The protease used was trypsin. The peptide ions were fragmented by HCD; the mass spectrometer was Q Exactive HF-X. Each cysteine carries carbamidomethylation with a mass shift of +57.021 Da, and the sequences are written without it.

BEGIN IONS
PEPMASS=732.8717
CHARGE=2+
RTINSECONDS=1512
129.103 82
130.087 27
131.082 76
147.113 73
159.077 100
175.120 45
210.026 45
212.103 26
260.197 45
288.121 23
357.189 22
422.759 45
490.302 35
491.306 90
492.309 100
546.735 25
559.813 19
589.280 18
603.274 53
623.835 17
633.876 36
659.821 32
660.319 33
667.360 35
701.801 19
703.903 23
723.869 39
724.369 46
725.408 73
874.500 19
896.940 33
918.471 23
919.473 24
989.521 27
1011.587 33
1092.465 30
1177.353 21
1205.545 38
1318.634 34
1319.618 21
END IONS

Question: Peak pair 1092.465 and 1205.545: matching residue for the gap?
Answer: Between the peaks lies a gap of 113.080, matching leucine or isoleucine (L/I), for which the residue mass is 113.084.

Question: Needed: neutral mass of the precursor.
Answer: 1463.729 Da = 2 × (m/z − 1.00728).

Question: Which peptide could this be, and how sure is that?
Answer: MSEKDSREEILK (0.99)

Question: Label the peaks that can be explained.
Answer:
129.10  y1-H2O
130.09  y1-NH3
147.11  y1
260.20  y2
546.74  b9^2
603.27  b10^2
623.84  y10^2
659.82  b11^2
660.32  b11^2 13C
667.36  y11^2
723.87  parent-H2O^2
724.37  parent-H2O^2 13C
874.50  y7
989.52  y8
1092.47  b9
1205.55  b10
1318.63  b11

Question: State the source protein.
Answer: Centrin (Centrin, D8LDH9), residues 89 to 100.